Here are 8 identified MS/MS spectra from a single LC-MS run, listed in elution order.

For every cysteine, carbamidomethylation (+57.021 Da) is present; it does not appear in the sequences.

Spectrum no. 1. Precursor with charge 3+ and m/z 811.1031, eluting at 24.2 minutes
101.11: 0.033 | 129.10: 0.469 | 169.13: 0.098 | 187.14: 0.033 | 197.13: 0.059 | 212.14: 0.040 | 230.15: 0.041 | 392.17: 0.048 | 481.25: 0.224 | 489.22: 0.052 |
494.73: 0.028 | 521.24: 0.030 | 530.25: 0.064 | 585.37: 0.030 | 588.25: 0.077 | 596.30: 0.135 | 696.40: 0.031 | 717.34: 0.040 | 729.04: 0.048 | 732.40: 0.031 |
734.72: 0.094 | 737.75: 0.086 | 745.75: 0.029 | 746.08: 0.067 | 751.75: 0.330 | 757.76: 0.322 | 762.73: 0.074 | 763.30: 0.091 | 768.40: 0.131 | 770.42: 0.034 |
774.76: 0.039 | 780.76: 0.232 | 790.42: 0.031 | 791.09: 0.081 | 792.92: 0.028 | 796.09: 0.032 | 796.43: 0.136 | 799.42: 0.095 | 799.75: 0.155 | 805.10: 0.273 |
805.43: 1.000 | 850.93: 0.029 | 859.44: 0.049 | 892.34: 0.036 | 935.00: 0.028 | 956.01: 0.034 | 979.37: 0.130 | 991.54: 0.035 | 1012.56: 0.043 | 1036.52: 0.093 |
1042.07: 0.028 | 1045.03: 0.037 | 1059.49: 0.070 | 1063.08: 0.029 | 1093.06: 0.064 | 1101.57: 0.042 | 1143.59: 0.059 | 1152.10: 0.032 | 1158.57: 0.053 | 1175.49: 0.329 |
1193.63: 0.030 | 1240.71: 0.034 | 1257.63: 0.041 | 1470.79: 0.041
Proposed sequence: KTLGGKEIRQETENISVRGRC
Conf.: probable, 90%
PTMs: only the fixed ones
Elemental formula: C99H175N35O34S
Calculated mass: 2430.2761 Da
Bond coverage: 9 of 20
Explained peaks:
101.11	a1
212.14	b2-H2O
230.15	b2
392.17	y3
481.25	y8²⁺
585.37	b6
596.30	y10²⁺
696.40	b7-H2O
717.34	y6-NH3
734.72	y19³⁺
768.40	y20³⁺
792.92	b14²⁺
805.10	parent-H2O³⁺
805.43	parent-NH3³⁺
850.93	y14-NH3²⁺
859.44	y14²⁺
1036.52	y18-NH3²⁺
1045.03	y18²⁺
1093.06	y19-NH3²⁺
1101.57	y19²⁺
1143.59	y20-NH3²⁺
1152.10	y20²⁺
1240.71	b11
1470.79	b13

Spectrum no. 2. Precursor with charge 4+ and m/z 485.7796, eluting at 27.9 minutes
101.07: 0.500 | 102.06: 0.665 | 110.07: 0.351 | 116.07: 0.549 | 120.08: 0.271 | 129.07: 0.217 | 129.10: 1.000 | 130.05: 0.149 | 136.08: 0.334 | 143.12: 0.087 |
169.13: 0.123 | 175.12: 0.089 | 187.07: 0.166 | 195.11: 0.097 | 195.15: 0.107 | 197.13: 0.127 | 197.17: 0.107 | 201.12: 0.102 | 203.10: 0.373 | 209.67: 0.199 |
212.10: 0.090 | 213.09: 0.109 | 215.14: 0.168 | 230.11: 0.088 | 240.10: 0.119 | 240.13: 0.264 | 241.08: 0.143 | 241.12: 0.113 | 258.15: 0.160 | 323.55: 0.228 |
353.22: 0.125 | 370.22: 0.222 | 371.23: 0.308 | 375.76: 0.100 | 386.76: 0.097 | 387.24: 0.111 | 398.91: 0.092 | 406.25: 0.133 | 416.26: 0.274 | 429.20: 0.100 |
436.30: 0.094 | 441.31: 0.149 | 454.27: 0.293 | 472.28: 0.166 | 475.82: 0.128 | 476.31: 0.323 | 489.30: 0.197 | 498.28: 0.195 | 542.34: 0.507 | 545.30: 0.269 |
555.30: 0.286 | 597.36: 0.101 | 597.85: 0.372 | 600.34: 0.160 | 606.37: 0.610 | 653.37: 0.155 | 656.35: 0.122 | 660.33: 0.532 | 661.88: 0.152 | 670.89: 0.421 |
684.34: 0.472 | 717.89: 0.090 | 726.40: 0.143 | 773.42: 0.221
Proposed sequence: KELTQEQDPVKRLRLS
Conf.: confident, 99%
PTMs: none
Elemental formula: C83H146N26O27
Calculated mass: 1939.0851 Da
Bond coverage: 9 of 15
From protein: Uncharacterized protein (BOX15_Mlig017698g1, A0A267GMD2)
Position in protein: 17-32
Explained peaks:
101.07	imm(Q)
102.06	imm(E)
201.12	y2-H2O
240.13	b2-H2O
241.12	b2-NH3
258.15	b2
323.55	y8³⁺
353.22	b3-H2O
371.23	b3
386.76	y6²⁺
436.30	y7²⁺
454.27	b4-H2O
472.28	b4
475.82	y8-H2O²⁺
476.31	y8-NH3²⁺
542.34	y9²⁺
597.36	y10-H2O²⁺
597.85	y10-NH3²⁺
600.34	b5
606.37	y10²⁺
661.88	y11-H2O²⁺
670.89	y11²⁺
717.89	b12-H2O²⁺
726.40	y12-NH3²⁺

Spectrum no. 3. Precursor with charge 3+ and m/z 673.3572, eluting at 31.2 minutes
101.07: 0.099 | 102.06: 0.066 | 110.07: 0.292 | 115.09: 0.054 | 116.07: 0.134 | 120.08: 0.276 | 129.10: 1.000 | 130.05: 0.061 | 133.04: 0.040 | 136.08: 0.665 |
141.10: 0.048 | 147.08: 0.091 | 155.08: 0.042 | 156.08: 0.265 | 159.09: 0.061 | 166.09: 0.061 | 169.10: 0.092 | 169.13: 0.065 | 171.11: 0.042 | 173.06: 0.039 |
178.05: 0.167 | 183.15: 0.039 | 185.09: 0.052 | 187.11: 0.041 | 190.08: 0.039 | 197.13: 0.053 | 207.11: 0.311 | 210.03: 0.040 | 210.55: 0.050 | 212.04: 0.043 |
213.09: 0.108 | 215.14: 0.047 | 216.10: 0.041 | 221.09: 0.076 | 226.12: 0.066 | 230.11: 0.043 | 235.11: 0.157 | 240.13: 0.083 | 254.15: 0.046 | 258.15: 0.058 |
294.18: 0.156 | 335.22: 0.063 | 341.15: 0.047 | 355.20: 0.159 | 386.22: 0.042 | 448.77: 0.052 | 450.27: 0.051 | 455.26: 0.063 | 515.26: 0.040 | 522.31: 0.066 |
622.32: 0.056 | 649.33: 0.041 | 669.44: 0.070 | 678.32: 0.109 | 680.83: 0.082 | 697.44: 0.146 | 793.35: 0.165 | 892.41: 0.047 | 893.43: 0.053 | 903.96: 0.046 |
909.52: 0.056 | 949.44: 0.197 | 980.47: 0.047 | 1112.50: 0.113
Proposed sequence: KLERAVPDQSGDVGDGVKF with an M+1 precursor
Conf.: probable, 90%
PTMs: none
Elemental formula: C87H141N25O30
Calculated mass: 2016.0276 Da
Bond coverage: 9 of 18
Explained peaks:
101.07	imm(Q)
102.06	imm(E)
120.08	imm(F)
166.09	y1
197.13	y3²⁺
294.18	y2
450.27	y4
455.26	b8²⁺
622.32	y6
669.44	a6
697.44	b6
893.43	y9
909.52	b8
980.47	y10

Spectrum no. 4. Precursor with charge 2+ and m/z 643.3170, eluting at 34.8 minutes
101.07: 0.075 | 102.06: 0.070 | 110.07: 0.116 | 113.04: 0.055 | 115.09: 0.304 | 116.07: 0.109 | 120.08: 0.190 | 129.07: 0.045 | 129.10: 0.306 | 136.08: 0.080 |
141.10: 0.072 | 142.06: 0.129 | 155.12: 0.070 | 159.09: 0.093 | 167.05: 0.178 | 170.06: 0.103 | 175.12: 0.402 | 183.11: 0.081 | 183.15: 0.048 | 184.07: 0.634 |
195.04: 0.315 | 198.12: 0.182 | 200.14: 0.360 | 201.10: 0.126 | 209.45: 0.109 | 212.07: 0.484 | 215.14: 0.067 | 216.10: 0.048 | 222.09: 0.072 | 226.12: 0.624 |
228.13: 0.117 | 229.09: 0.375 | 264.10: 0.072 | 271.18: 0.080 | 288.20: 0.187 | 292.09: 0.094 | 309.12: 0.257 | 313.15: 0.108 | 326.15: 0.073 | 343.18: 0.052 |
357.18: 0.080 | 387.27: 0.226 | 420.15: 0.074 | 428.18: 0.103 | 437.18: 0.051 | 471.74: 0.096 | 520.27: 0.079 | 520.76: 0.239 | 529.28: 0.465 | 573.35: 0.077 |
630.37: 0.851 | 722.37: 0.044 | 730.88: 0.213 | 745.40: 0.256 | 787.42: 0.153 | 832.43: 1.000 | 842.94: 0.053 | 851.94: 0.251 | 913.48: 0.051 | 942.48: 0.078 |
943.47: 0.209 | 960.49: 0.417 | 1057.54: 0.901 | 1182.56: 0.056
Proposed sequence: NNPQSDGWVIR
Conf.: confident, 99%
PTMs: none
Elemental formula: C55H84N18O18
Calculated mass: 1284.6211 Da
Bond coverage: 9 of 10
Explained peaks:
101.07	imm(Q)
159.09	imm(W)
175.12	y1
198.12	internal PQ-CO
201.10	a2
212.07	b2-NH3
216.10	internal QS
226.12	internal PQ
229.09	b2
271.18	y2-NH3
288.20	y2
309.12	b3-NH3
313.15	internal PQS
326.15	b3
343.18	internal GWV
387.27	y3
428.18	internal PQSD
437.18	b4-NH3
471.74	y8-H2O²⁺
520.27	y9-H2O²⁺
520.76	y9-NH3²⁺
529.28	y9²⁺
573.35	y4
630.37	y5
745.40	y6
832.43	y7
942.48	y8-H2O
943.47	y8-NH3
960.49	y8
1057.54	y9

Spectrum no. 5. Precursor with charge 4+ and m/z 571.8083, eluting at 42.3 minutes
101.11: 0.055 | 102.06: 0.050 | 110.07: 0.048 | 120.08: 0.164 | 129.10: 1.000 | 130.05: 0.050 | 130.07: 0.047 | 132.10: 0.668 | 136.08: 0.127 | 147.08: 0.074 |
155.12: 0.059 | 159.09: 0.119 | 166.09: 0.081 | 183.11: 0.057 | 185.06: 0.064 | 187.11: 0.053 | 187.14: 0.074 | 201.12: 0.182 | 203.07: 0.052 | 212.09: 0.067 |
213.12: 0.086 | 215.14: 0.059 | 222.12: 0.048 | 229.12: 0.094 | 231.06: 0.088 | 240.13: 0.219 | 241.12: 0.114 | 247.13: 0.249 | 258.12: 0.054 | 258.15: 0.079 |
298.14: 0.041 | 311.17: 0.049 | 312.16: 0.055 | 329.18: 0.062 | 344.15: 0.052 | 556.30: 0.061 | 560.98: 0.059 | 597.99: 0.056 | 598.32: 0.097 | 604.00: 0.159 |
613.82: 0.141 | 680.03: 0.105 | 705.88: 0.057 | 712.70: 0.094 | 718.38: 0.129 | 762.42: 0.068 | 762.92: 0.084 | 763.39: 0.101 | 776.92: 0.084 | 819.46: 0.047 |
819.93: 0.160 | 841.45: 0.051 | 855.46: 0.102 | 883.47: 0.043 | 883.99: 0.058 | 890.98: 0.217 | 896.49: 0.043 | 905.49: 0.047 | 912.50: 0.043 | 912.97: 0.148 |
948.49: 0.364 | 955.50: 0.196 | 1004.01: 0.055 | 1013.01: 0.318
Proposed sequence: KEAWLAIDRQGRGQVTIDDL
Conf.: probable, 90%
PTMs: none
Elemental formula: C99H162N30O32
Calculated mass: 2283.1971 Da
Bond coverage: 5 of 19
From protein: EF-hand domain-containing protein (A0A1I8GCD0)
Position in protein: 5-24
Explained peaks:
101.11	a1
102.06	imm(E)
132.10	y1
159.09	imm(W)
229.12	y2-H2O
240.13	b2-H2O
241.12	b2-NH3
247.13	y2
258.15	b2
311.17	b3-H2O
312.16	b3-NH3
329.18	b3
344.15	y3-H2O
604.00	b16³⁺
680.03	b18³⁺
718.38	b19³⁺
819.93	y15-H2O²⁺
896.49	b16-H2O²⁺
905.49	b16²⁺

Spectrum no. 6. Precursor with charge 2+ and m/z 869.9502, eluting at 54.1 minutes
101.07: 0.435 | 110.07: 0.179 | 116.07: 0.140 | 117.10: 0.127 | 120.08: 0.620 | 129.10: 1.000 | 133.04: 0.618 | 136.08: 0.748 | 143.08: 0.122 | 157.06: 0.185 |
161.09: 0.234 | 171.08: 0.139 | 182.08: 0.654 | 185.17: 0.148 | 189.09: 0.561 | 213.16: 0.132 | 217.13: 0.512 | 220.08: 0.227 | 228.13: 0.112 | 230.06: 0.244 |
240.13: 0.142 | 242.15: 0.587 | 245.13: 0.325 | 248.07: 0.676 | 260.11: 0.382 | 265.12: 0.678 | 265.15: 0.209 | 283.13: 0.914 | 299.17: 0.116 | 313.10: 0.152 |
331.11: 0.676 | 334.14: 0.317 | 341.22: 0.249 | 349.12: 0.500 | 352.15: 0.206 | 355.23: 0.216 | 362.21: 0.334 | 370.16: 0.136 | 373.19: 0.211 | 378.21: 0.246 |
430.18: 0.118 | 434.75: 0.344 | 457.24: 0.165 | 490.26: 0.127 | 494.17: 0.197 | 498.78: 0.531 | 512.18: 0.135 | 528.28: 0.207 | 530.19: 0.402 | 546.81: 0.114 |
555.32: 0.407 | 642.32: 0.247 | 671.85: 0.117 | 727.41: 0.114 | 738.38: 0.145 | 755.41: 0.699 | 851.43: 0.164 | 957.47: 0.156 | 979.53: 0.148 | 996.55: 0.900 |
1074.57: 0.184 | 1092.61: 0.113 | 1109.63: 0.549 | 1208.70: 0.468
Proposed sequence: KQAEANLLQLVCSTY with an M+1 precursor
Conf.: confident, 99%
PTMs: only the fixed ones
Elemental formula: C75H124N20O25S
Calculated mass: 1736.8767 Da
Bond coverage: 11 of 14
Explained peaks:
101.07	imm(Q)
133.04	imm(C(cam))
136.08	imm(Y)
161.09	internal ST-CO
171.08	internal ST-H2O
182.08	y1
185.17	internal LV-CO
189.09	internal ST
213.16	internal LV
220.08	internal CS-CO
228.13	internal NL
230.06	internal CS-H2O
240.13	b2-NH3
242.15	internal LQ
248.07	internal CS
260.11	internal VC
265.12	y2-H2O
283.13	y2
299.17	internal ANL
331.11	internal CST-H2O
341.22	internal NLL
349.12	internal CST
352.15	y3-H2O
355.23	internal LLQ
370.16	y3
373.19	internal LVC
378.21	b7²⁺
434.75	b8²⁺
457.24	b4
490.26	b9-NH3²⁺
498.78	b9²⁺
512.18	y4-H2O
528.28	b5
530.19	y4
546.81	b10-NH3²⁺
555.32	b10²⁺
642.32	b6
727.41	a7
738.38	b7-NH3
755.41	b7
979.53	b9-NH3
996.55	b9
1092.61	b10-NH3
1109.63	b10
1208.70	b11

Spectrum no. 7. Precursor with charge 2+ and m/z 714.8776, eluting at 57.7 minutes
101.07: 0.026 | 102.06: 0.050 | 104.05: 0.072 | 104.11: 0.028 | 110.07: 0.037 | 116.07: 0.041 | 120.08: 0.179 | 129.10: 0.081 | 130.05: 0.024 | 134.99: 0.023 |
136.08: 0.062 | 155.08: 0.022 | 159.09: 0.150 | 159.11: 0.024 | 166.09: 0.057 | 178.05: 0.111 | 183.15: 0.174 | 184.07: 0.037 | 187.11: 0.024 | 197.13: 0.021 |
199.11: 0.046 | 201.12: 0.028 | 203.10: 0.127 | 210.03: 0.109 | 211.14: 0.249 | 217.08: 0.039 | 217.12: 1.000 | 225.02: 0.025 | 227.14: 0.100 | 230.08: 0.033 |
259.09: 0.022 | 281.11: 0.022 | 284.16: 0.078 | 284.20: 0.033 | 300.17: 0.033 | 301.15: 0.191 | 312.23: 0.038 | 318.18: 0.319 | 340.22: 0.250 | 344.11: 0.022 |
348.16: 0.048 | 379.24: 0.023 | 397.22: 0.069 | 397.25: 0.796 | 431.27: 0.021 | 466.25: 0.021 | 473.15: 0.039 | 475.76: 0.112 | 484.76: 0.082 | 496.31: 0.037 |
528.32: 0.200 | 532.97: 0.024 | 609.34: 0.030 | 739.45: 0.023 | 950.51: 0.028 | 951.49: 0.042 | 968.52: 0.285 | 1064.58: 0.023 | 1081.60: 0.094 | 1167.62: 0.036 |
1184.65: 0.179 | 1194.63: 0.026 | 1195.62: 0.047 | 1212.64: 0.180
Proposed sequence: QLRDLLNDLMPT
Conf.: probable, 90%
PTMs: none
Elemental formula: C61H105N17O20S
Calculated mass: 1427.7442 Da
Bond coverage: 4 of 11
Explained peaks:
101.07	a1
102.06	y1-H2O
104.05	imm(M)
199.11	y2-H2O
217.12	y2
348.16	y3
475.76	b8-H2O²⁺
484.76	b8²⁺
609.34	b5-NH3
739.45	b6
950.51	b8-H2O
951.49	b8-NH3
968.52	b8
1064.58	b9-NH3
1081.60	b9
1184.65	a10
1194.63	b10-H2O
1195.62	b10-NH3
1212.64	b10

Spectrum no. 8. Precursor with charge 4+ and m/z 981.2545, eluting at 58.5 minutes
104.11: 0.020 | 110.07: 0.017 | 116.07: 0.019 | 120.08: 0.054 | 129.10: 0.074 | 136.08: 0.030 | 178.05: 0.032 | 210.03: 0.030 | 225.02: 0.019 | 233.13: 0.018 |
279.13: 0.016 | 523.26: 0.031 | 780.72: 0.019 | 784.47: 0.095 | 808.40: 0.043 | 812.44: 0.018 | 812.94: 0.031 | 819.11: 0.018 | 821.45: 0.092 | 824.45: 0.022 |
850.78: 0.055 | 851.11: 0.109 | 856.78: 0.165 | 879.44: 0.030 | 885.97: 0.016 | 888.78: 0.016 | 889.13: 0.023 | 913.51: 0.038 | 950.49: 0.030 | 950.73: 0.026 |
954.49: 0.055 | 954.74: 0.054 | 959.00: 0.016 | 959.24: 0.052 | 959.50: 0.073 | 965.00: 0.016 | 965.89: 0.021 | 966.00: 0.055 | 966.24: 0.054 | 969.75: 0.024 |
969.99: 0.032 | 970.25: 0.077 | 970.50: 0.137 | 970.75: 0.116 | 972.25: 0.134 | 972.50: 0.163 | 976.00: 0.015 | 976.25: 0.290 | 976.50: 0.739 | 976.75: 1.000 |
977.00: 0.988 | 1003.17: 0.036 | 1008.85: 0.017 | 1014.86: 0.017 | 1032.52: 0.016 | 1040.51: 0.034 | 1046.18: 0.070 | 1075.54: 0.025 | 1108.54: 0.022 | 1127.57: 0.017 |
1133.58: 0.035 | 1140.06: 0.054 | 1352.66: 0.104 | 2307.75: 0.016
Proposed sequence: KITGRIDEMGRRIDELERNVADLMTQAGVENFRS with an M+2 precursor
Conf.: probable, 90%
PTMs: none
Elemental formula: C163H275N53O55S2
Calculated mass: 3918.9793 Da
Bond coverage: 10 of 33
Explained peaks:
120.08	imm(F)
523.26	y4
784.47	b7
808.40	y7
812.44	b14-H2O²⁺
812.94	b14-NH3²⁺
821.45	b14²⁺
856.78	b22³⁺
879.44	y8
885.97	b15²⁺
913.51	b8
959.50	y25³⁺
976.25	parent-H2O⁴⁺
976.50	parent-NH3⁴⁺
976.75	parent-NH3⁴⁺ M+1
977.00	parent-NH3⁴⁺ M+2
1003.17	y26³⁺
1046.18	y27³⁺
1075.54	y19²⁺
1108.54	y10
1133.58	b19-NH3²⁺
1140.06	y20²⁺
1352.66	y12

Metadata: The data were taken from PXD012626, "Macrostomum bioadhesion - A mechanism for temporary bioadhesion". The specimen is from Macrostomum lignano. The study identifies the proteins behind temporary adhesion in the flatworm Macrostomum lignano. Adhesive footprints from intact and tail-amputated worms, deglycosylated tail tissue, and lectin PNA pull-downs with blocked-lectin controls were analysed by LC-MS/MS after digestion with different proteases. Conditions of this sample: strain: DV1; material: tail tissue; extract: deglycosylated. Proteins were subjected to digestion with Lys-N. Tandem mass spectra were obtained on Q Exactive by means of HCD fragmentation.